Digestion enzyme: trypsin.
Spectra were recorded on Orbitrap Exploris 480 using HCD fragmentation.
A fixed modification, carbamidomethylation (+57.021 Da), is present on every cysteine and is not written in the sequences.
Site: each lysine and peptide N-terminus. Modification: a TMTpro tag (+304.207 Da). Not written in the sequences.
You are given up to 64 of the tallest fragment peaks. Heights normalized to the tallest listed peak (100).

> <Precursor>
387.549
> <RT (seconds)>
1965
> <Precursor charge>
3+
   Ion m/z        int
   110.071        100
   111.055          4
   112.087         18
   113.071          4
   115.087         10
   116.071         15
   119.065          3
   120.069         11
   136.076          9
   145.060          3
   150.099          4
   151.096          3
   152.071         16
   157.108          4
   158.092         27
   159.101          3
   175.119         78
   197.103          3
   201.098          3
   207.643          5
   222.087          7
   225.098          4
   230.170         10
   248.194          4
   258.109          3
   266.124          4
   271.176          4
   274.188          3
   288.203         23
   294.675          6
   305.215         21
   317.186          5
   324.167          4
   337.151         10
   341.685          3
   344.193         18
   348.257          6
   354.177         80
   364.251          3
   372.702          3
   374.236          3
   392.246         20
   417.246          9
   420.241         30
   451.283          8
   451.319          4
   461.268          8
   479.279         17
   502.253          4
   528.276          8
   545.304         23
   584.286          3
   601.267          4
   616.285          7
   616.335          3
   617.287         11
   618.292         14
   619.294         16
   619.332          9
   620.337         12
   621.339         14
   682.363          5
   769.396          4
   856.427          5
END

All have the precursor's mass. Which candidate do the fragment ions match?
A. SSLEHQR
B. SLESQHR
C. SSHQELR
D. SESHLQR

Which one? C, SSHQELR. Per candidate, the matched b and y ions number 6 for A, 3 for B, 11 for C and 3 for D.

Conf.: firm, 99%
Annotation:
mz,ion
175.119,y1
288.203,y2
417.246,y3
545.304,y4
682.363,y5
341.685,y5++
769.396,y6
392.246,b1
479.279,b2
616.335,b3
372.702,b4++
157.108,y1-H2O
158.092,y1-NH3
271.176,y2-NH3
528.276,y4-NH3
461.268,b2-H2O
364.251,a1
451.283,a2
197.103,internal-SH-CO
225.098,internal-SH
258.109,internal-QE
266.124,internal-HQ
110.071,H immonium
112.087,R-NH3 immonium
305.215,whole tag